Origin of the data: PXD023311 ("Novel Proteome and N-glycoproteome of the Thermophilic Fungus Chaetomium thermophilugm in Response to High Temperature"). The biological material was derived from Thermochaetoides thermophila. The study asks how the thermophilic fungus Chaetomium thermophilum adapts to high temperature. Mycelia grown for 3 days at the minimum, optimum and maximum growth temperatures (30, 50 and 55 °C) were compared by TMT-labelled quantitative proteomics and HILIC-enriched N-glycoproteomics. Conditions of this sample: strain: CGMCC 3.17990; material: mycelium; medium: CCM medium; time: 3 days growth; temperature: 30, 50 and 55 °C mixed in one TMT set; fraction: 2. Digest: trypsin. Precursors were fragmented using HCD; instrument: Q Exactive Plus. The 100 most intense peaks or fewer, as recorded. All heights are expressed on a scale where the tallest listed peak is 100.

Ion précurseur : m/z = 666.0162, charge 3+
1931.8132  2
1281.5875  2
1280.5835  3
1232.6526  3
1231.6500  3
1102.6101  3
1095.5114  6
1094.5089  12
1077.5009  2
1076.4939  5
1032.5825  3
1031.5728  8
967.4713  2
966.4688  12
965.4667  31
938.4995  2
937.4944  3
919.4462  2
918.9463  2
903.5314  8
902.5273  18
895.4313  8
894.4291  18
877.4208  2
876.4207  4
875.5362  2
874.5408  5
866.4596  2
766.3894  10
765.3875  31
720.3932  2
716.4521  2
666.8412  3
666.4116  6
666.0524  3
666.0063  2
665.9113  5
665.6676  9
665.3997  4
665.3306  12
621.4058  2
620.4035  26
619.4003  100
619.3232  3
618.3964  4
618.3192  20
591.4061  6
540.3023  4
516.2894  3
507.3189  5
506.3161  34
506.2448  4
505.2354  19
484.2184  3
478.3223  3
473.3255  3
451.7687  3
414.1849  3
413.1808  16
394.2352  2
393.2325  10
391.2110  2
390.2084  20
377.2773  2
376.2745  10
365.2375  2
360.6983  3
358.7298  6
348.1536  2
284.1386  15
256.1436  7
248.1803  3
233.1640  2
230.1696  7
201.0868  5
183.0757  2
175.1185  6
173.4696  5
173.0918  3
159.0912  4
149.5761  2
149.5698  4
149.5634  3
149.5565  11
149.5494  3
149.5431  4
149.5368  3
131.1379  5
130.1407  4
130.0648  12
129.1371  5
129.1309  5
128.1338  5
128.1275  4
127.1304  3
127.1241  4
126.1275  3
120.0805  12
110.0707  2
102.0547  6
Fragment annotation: 175.1185 y1 +R; 390.2084 y3 +SQ; 505.2354 y4 +D; 618.3192 y5 +I; 765.3875 y6 +F; 894.4291 y7 +E; 965.4667 y8 +A; 1094.5089 y9 +E; 1280.5835 y10 +W; 393.2325 b1 +[TMT6plex]-Y; 506.3161 b2 +I; 619.4003 b3 +I; 716.4521 b4 +P; 902.5273 b5 +W; 1031.5728 b6 +E; 1102.6101 b7 +A; 1231.6500 b8 +E; 876.4207 y7-H2O; 1076.4939 y9-H2O; 365.2375 a1; 478.3223 a2; 591.4061 a3; 874.5408 a5; 173.0918 int(EA-CO); 183.0757 int(EA-H2O); 201.0868 int(EA); 256.1436 int(PW-CO); 284.1386 int(PW); 348.1536 int(AEF); 413.1808 int(PWE); 484.2184 int(PWEA); 102.0547 immonium E; 120.0805 immonium F; 159.0912 immonium W; 230.1696 intact tag; 126.1275 reporter; 127.1241 reporter; 127.1304 reporter; 128.1275 reporter; 128.1338 reporter; 129.1309 reporter; 129.1371 reporter; 130.1407 reporter; 131.1379 reporter; 391.2110 y3 isotope; 394.2352 b1 isotope; 414.1849 int(PWE) isotope; 507.3189 b2 isotope; 619.3232 y5 isotope; 620.4035 b3 isotope; 621.4058 b3 2nd isotope; 766.3894 y6 isotope; 875.5362 a5 isotope; 877.4208 y7-H2O isotope; 895.4313 y7 isotope; 903.5314 b5 isotope; 966.4688 y8 isotope; 967.4713 y8 2nd isotope; 1032.5825 b6 isotope; 1077.5009 y9-H2O isotope; 1095.5114 y9 isotope; 1232.6526 b8 isotope; 1281.5875 y10 isotope
Putative peptide: [TMT6plex]-YIIPWEAEFIDSQR 99%
Modified residues: a TMT 6/10/11-plex tag on the N-terminus; Error: -1.9 ppm; Matched intensity: 79%; Bond coverage: 12 of 13; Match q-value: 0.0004; Species: Chaetomium thermophilum; Order not fixed by the main ion series: S12-Q13